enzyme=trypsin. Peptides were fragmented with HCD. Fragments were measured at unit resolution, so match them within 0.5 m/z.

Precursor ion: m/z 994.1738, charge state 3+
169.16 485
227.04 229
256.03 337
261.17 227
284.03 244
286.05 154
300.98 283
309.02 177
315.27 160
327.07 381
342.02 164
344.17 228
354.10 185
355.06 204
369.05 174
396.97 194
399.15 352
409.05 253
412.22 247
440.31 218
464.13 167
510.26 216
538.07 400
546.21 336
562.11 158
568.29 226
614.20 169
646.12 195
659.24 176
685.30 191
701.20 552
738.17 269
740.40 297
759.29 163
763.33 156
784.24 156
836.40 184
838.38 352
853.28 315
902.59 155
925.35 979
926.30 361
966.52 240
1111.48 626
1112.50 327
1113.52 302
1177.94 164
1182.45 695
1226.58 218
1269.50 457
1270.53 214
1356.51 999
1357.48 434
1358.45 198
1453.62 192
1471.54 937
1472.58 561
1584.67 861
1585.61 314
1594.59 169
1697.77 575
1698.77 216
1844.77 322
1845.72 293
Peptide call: GLPASALQGDLLFLLDSSASVSHYEFSR
How sure: 99%
Monoisotopic mass: 2979.4978 Da
Explained intensity: 53%
Backbone bonds with an ion: 13 of 27
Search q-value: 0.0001
Neutral mass: 2979.500 Da
Residues the ladder does not order: G1-L12, S20-V21, F26-R28
Assignments:
409.05: y(3)
538.07: y(4)
701.20: y(5)
784.24: y(14)-NH3²⁺ or y(14)-H2O²⁺
838.38: y(6)
925.35: y(7)
926.30: y(7) M+1
1111.48: y(9)
1112.50: y(9) M+1
1182.45: y(10)
1269.50: y(11)
1270.53: y(11) M+1
1356.51: y(12)
1357.48: y(12) M+1
1471.54: y(13)
1472.58: y(13) M+1
1584.67: y(14)
1585.61: y(14) M+1
1697.77: y(15)
1698.77: y(15) M+1
1844.77: y(16)
1845.72: y(16) M+1